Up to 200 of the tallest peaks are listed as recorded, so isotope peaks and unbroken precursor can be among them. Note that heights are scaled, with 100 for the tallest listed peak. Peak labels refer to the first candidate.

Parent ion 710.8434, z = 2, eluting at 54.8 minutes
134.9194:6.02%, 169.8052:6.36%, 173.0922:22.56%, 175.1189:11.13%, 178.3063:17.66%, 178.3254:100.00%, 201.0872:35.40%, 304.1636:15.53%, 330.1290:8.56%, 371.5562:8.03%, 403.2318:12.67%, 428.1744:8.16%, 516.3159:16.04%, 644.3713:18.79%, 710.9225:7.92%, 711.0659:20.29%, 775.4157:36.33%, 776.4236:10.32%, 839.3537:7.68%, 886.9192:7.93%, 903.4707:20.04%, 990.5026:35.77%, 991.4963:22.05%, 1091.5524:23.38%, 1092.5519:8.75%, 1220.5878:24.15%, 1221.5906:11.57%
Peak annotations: y1 = 175.12, y2 = 304.16, y3 = 403.23, y4 = 516.32, y5 = 644.37, y6 = 775.42, y7 = 903.47, y8 = 990.50, y9 = 1091.55, y10 = 1220.59, b2 = 201.09, b3 = 330.13, a2 = 173.09, y6+i = 776.42, y9+i = 1092.55, y10+i = 1221.59
Candidate sequences:
- AEETSQMQLVER (0.99)
Chemical formula: C57H97N17O23S
Theoretical neutral mass: 1419.6664 Da
Error: +4.1 ppm
Intensity explained: 59%
Cleavages seen: 10 of 11
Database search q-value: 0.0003
Measured neutral mass: 1419.672 Da

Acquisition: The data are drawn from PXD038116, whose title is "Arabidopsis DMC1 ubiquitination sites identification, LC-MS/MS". Recorded for this sample: organism: Arabidopsis thaliana; material: recombinant DMC1 protein purified from Escherichia coli; treatment: in vitro ubiquitination assay. The peptides come from proteins digested with trypsin. MS instrument: Orbitrap Fusion Lumos.